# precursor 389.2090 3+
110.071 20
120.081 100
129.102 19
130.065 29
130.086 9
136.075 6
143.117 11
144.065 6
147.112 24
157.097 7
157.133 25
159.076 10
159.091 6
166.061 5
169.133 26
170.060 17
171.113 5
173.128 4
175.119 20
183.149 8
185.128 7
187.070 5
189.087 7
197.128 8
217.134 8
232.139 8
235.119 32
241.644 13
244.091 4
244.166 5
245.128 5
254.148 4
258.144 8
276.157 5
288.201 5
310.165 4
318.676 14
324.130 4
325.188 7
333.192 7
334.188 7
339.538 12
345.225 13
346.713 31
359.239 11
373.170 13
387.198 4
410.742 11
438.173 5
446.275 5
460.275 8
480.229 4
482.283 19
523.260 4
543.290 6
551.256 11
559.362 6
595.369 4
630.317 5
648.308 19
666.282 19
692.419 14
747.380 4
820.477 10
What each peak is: [(175.119, "y1 +R"), (232.139, "y2 +G"), (551.256, "y5 +GFD"), (648.308, "y6 +P"), (747.380, "y7 +V"), (185.128, "b2 +AI"), (157.133, "a2"), (254.148, "VPG internal"), (334.188, "PHV internal"), (110.071, "immonium H"), (120.081, "immonium F")]
Best match: AIPHVPGFDGR
Confidence: moderate
Observed mass: 1164.605 Da

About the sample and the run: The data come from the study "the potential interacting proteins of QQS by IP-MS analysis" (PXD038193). Source organism: Arabidopsis thaliana. The proteins underwent trypsin digestion. Fragmentation was carried out by HCD, with LTQ as the instrument.